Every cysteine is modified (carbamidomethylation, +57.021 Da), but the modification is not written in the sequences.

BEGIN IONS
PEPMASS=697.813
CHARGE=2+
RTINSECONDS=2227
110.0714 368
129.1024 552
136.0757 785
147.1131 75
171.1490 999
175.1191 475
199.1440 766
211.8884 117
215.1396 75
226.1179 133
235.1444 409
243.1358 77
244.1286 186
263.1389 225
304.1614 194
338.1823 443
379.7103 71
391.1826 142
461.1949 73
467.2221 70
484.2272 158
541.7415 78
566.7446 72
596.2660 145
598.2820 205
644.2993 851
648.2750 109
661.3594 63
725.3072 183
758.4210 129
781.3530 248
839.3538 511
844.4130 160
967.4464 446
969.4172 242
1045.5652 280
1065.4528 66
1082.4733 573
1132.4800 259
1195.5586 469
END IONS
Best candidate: VYYGMHPNEER (prob. 65%); VYYGMHPDEQR (prob. 35%)
Fragment annotation (first sequence): y1 175.12, y2 304.16, y5 644.30, y6 781.35, y6^2+ 391.18, y8 969.42, y9 1132.48, y9^2+ 566.74, y10^2+ 648.28, b2 263.14, a2 235.14, H immonium 110.07, Y immonium 136.08

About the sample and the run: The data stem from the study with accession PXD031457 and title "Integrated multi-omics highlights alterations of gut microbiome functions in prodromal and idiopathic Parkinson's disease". The sample: organism: human gut metagenome; material: feces. Digestion enzyme: trypsin. Tandem mass spectra were obtained on Q Exactive HF.